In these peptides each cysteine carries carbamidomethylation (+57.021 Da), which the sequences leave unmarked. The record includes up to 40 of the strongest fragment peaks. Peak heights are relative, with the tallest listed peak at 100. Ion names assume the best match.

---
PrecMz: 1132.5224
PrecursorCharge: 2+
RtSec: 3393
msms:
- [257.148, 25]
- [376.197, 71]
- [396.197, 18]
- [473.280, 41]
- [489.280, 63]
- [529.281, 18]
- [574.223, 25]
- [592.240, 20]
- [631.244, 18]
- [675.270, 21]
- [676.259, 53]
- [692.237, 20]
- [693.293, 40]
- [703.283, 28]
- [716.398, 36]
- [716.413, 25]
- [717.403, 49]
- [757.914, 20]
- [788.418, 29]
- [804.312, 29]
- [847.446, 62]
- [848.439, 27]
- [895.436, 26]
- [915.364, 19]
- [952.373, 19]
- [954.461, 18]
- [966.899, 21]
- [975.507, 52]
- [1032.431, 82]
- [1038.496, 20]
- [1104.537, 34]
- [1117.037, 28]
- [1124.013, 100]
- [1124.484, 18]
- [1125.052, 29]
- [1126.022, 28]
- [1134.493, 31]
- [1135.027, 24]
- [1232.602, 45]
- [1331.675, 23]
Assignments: 1124.01 -> precursor-17(2+), 1032.43 -> b_9, 376.20 -> y_3, 489.28 -> y_4, 847.45 -> y_7, 975.51 -> y_8, 1232.60 -> y_10, 716.40 -> y_6, 1104.54 -> y_9, 804.31 -> b_7, 703.28 -> b_6, 1331.68 -> y_11, 915.36 -> b_8-18
Best hit: LSEDEETEVQEQMNLLNSR (almost certain, 99%)
Mods: none | Share of listed intensity explained: 48% | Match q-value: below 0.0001 | Species: Homo sapiens | Stretches of unproven order: L1-E6, N14-L15, N17-R19

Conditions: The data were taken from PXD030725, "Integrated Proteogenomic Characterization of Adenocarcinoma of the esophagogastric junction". Species of origin: Homo sapiens. Recorded for this sample: material: esophagogastric junction tissue. The protein sample was treated with trypsin for digestion. Instrument for these spectra: autoflex.